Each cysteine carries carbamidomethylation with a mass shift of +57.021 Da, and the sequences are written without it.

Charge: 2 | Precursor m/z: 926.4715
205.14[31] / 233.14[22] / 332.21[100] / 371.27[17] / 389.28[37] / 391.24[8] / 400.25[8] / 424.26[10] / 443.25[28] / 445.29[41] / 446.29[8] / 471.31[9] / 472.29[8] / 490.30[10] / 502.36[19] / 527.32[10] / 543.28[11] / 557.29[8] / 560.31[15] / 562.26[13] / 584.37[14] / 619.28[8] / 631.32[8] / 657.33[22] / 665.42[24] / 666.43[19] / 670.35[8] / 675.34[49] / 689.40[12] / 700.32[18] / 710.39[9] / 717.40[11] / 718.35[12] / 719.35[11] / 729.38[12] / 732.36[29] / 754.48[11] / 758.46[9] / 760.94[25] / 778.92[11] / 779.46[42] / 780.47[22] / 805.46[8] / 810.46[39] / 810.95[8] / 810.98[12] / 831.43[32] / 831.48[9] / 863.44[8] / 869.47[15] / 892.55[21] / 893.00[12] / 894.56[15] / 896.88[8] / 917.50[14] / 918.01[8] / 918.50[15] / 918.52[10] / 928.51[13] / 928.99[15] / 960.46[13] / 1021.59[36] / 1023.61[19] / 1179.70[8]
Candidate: TMVLDDGVEINYIEIK
P(correct): 0.99
Competing matches: -
Mods: none
Error: -2.8 ppm
Share of listed intensity explained: 58%
Backbone bonds with an ion: 12 of 15
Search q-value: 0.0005
Protein match: Dipeptidyl aminopeptidase A (STE13, P33894)
Residues: 668-683
Taxon: Saccharomyces cerevisiae
Interpreted peaks: 205.14 [a2]; 233.14 [b2]; 332.21 [b3]; 371.27 [y3-H2O]; 389.28 [y3]; 445.29 [b4]; 446.29 [b4 isotope]; 502.36 [y4]; 560.31 [b5]; 657.33 [b6-H2O]; 665.42 [y5]; 675.34 [b6]; 732.36 [b7]; 760.94 [y13++]; 779.46 [y6]; 780.47 [y6 isotope]; 810.46 [y14++]; 831.43 [b8]; 892.55 [y7]; 917.50 [precursor-H2O++]; 960.46 [b9]; 1021.59 [y8]

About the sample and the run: Species sampled: Saccharomyces cerevisiae. Experimental condition: strain: BY4741; material: isolated vacuoles; genotype: vps35 deletion; time: stationary phase. Proteolysis: trypsin. Expect fragment mass errors of up to 0.5 m/z.